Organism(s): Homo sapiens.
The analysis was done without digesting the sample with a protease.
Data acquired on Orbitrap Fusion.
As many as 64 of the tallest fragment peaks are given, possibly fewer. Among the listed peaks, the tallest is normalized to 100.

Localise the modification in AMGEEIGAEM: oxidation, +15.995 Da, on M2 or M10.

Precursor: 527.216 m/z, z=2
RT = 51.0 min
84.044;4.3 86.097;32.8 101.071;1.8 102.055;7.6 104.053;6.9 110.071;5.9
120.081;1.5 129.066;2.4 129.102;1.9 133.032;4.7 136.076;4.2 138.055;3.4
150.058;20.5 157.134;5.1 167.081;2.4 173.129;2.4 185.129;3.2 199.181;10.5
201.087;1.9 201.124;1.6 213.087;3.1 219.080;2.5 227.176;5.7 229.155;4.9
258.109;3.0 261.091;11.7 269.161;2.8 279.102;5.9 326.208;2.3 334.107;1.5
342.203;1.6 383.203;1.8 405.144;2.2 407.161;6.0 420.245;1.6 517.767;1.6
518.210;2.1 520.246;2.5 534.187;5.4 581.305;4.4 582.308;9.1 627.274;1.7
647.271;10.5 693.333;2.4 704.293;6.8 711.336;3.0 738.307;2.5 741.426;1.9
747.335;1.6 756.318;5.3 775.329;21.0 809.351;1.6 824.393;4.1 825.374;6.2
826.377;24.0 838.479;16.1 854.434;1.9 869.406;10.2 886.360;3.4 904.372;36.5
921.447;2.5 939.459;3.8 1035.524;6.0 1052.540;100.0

y_1 at 150.058, b_8 at 775.329 and b_9 at 904.372 can be matched with the modification on M2, but not with it on M10. Modification site M2, peptide AM[+15.9949]GEEIGAEM.

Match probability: 0.99
Annotated peaks: immonium E-H2O (84.044), immonium L/I (86.097), immonium E (102.055), immonium M (104.053), y_1 (150.058), b_2 (219.080), internal GAE (258.109), y_2-H2O (261.091), y_2 (279.102), internal M[+15.9949]GE (334.107), b_4 (405.144), y_4 (407.161), prec-H2O++ (518.210), y_5 (520.246), b_5 (534.187), b_6 (647.271), b_7 (704.293), b_8-CH4SO (711.336), a_8 (747.335), b_8 (775.329), b_9-H2O (886.360), b_9 (904.372)
Probably co-isolated: LLDEPTNHL (2+), giving b_2 (227.176), y_2 (269.161), b_3 (342.203), y_3 (383.203), y_5 (581.305), y_7 (825.374)